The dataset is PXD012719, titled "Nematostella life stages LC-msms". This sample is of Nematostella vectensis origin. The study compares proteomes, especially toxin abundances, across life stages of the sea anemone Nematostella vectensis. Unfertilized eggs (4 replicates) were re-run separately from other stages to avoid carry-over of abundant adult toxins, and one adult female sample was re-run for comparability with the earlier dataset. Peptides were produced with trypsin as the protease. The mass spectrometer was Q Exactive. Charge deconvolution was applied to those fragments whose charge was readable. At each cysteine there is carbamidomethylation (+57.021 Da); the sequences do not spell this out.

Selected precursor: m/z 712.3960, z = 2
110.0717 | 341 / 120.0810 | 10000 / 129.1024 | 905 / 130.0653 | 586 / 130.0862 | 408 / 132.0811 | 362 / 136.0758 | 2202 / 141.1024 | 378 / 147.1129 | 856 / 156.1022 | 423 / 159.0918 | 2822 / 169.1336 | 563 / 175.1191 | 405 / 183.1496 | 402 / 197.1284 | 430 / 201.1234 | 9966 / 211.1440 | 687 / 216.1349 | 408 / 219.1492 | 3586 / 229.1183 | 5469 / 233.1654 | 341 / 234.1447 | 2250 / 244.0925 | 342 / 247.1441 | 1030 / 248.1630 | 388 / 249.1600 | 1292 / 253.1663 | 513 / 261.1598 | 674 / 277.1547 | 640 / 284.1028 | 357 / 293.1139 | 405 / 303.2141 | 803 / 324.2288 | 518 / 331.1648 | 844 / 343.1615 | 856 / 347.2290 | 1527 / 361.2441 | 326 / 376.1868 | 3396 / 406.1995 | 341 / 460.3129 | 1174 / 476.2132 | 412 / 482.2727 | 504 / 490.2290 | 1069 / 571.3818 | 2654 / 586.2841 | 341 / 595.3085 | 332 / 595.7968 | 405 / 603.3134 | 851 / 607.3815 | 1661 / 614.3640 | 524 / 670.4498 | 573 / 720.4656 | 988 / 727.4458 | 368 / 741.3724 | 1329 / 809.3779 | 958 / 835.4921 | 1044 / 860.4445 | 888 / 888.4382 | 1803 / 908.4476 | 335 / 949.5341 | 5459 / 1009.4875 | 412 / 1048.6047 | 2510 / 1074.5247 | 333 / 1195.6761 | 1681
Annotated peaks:
  147.1129 y1
  234.1447 y2
  347.2290 y3
  460.3129 y4
  607.3815 y5
  720.4656 y6
  835.4921 y7
  949.5341 y8
  1048.6047 y9
  1195.6761 y10
  229.1183 b2
  376.1868 b3
  129.1024 y1-H2O
  130.0862 y1-NH3
  216.1349 y2-H2O
  201.1234 a2
  219.1492 internal-FV-CO
  233.1654 internal-IF-CO
  247.1441 internal-FV
  261.1598 internal-IF
  343.1615 internal-NDI
  476.2132 internal-FVND
  490.2290 internal-NDIF
  120.0810 imm(F)
Likeliest peptide: DIFVNDIFLLSK [secure]
Monoisotopic mass: 1422.7759 Da | Backbone bonds with an ion: 10 of 11 | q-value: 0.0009 | Cleavage: one end was not made by the enzyme